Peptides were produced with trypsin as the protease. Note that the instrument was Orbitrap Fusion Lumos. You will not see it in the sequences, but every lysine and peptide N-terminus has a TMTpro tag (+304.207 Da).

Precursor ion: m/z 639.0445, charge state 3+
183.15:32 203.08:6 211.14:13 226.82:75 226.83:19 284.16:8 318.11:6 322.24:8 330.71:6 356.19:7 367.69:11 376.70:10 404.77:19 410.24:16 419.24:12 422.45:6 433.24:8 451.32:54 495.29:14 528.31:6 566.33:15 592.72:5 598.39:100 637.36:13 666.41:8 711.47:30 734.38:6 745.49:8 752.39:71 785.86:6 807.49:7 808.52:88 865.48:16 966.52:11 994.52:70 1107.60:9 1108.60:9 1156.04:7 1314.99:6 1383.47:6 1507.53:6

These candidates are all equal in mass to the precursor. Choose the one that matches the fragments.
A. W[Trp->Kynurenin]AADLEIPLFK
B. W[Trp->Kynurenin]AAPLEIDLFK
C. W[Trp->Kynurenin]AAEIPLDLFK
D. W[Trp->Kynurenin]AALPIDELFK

Select A (W[Trp->Kynurenin]AADLEIPLFK). Matched b and y ion counts: 12 for A, 6 for B, 6 for C and 6 for D.

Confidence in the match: 0.90
Interpreted peaks:
- 183.15: IP-CO internal
- 211.14: IP internal
- 404.77: y4++
- 451.32: y1
- 495.29: b1
- 566.33: b2
- 598.39: y2
- 637.36: b3
- 711.47: y3
- 734.38: b4-H2O
- 752.39: b4
- 808.52: y4
- 865.48: b5
- 966.52: a6
- 994.52: b6
- 1107.60: b7
- 1108.60: b7 13C